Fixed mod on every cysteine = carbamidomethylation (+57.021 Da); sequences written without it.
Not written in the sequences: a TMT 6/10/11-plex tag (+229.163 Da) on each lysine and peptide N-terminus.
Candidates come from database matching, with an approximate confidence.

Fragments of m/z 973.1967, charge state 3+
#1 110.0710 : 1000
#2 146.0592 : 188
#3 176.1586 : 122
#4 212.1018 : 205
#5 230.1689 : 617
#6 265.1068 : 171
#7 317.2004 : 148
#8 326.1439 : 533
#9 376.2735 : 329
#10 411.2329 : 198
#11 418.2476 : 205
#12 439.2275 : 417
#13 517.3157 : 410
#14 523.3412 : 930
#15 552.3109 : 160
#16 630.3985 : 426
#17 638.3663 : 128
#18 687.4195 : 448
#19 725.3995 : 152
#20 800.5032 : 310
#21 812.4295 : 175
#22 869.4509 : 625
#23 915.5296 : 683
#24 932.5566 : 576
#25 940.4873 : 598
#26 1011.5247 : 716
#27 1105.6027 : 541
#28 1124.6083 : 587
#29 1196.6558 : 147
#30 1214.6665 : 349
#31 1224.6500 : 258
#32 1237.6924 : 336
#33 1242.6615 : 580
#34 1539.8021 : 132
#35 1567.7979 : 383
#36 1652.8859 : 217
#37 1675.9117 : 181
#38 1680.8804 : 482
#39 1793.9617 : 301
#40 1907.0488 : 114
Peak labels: {"376.2735": "y(1) +K", "523.3412": "y(2) +F", "638.3663": "y(3) +D", "725.3995": "y(4) +S", "812.4295": "y(5) +S", "869.4509": "y(6) +G", "940.4873": "y(7) +A", "1011.5247": "y(8) +A", "1124.6083": "y(9) +L", "1237.6924": "y(10) +L", "1675.9117": "y(14)", "317.2004": "b(1) +S", "418.2476": "b(2) +T", "517.3157": "b(3) +V", "630.3985": "b(4) +L", "687.4195": "b(5) +G", "800.5032": "b(6) +I", "915.5296": "b(7) +D", "1105.6027": "b(8) +W(+3.99)", "1242.6615": "b(9) +H", "1567.7979": "b(12) +PNN", "1680.8804": "b(13) +L", "1793.9617": "b(14) +L", "1907.0488": "b(15) +L", "1224.6500": "b(9)-H2O", "1214.6665": "a(9)", "1539.8021": "a(12)", "1652.8859": "a(13)", "212.1018": "internal PN", "326.1439": "internal PNN", "439.2275": "internal PNNL", "552.3109": "internal PNNLL", "110.0710": "immonium H", "230.1689": "intact tag"}
ID: STVLGIDW(+3.99)HPNNLLLAAGSSDFK
ID confidence: 90%
Mods: oxidation to kynurenine on W8 | Elemental formula: C126[13C]8H211N31[15N]2O39 | Calculated monoisotopic mass: 2916.5751 Da | Bonds covered: 20 of 22 | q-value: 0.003 | Organism: Nematostella vectensis | Measured neutral mass: 2916.568 Da

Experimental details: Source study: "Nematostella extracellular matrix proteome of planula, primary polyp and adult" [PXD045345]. Sample source (organism): Nematostella vectensis. The sample: material: decellularized mesoglea (extracellular matrix). Digestion was done with trypsin. Mass spectrometer: Q Exactive.